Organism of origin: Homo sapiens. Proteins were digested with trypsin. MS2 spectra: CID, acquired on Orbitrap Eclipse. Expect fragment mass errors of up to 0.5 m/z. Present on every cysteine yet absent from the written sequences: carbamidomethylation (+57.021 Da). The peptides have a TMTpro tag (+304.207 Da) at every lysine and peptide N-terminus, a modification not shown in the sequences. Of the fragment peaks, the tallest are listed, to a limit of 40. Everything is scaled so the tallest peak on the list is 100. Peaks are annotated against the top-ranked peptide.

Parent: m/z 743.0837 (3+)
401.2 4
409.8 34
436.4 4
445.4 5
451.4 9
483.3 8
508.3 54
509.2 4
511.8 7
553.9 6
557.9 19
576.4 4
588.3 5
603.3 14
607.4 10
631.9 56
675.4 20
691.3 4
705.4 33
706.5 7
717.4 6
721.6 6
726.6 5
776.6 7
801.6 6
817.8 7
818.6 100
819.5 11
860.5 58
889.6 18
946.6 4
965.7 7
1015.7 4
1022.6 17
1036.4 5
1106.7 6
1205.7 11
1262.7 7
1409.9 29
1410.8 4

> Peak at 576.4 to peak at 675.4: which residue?
With a residue mass of 99.1, valine (V) matches the gap of 99.0.

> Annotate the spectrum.
451.4 (y1), 508.3 (y2), 607.4 (y3), 721.6 (y4), 818.6 (y5), 409.8 (y5^2), 965.7 (y6), 483.3 (y6^2), 1022.6 (y7), 511.8 (y7^2), 726.6 (y11^2), 576.4 (b3), 675.4 (b4), 776.6 (b5), 889.6 (b6), 946.6 (b7), 1106.7 (b8), 553.9 (b8^2), 1205.7 (b9), 603.3 (b9^2), 1262.7 (b10), 631.9 (b10^2), 1409.9 (b11), 705.4 (b11^2), 860.5 (b14^2), 509.2 (y2 isotope), 819.5 (y5 isotope), 1410.8 (b11 isotope)

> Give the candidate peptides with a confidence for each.
DGVVTIGCVGFPNVGK, 0.99

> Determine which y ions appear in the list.
y1, y2, y3, y4, y5, y6, y7 and y11.

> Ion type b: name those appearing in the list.
b3, b4, b5, b6, b7, b8, b9, b10, b11 and b14.

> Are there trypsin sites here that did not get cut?
The peptide contains none.